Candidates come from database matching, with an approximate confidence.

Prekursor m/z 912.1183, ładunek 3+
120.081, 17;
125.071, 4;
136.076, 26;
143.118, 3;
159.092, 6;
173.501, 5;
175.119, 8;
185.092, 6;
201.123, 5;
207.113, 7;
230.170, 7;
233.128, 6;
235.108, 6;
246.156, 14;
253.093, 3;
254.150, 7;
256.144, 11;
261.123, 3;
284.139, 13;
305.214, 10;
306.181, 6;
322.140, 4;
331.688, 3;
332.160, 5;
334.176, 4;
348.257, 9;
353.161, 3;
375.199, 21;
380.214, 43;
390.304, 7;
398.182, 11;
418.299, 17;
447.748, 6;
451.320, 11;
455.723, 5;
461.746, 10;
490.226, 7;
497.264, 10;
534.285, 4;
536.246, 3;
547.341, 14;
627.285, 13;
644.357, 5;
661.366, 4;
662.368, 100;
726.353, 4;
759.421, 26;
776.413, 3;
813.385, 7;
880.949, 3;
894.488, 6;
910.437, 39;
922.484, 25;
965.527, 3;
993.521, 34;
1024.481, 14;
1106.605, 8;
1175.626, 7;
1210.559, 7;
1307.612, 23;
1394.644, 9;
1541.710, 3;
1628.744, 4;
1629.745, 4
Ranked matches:
* (+304.21)-IEDPYAISFSPWNPSVHDEAR, probability 0.99
Monoisotopic mass: 2733.3359 Da
Explained intensity: 80%
Cleavages seen: 20 of 20
Protein: AKT-interacting protein (Aktip, Q5FVH4)
Taxon: Rattus norvegicus
Observed mass: 2733.333 Da
Order not fixed by the main ion series: none
Marked peaks:
| m/z | ion |
|---|---|
| 662.368 | b3+ |
| 910.437 | y8+ |
| 993.521 | b6+ |
| 136.076 | Y immonium |
| 759.421 | b4+ |
| 922.484 | b5+ |
| 1307.612 | y11+ |
| 375.199 | y3+ |
| 418.299 | b1+ |
| 120.081 | F immonium |
| 1024.481 | y9+ |
| 246.156 | y2+ |
| 547.341 | b2+ |
| 284.139 | int(PW) |
| 627.285 | y5+ |
| 256.144 | int(PW-CO) |
| 398.182 | int(PWN) |
| 305.214 | intact tag |
| 1394.644 | y12+ |
| 175.119 | y1+ |
| 1106.605 | b7+ |
| 1175.626 | b8-H2O+ |
| 207.113 | int(YA-CO) |
| 490.226 | y4+ |
| 1210.559 | y10+ |
| 390.304 | a1+ |
| 813.385 | y7+ |
| 894.488 | a5+ |
| 235.108 | int(YA) |
| 159.092 | W immonium |
| 233.128 | int(PY-CO) |
| 185.092 | int(SP) |
| 332.160 | int(PYA) |
| 455.723 | y8++ |
| 201.123 | int(IS) |
| 644.357 | b3-H2O+ |
| 1629.745 | y14+ 13C |
| 322.140 | int(SFS) |
| 726.353 | y6+ |
| 1628.744 | y14+ |
| 261.123 | int(PY) |
| 253.093 | int(HD) |
| 536.246 | int(PSVHD) |
| 1541.710 | y13+ |
| 965.527 | a6+ |

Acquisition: The sample was prepared from Rattus norvegicus. Experimental condition: material: whole brain. Proteins were cut into peptides with trypsin. These are HCD spectra acquired on Orbitrap Fusion.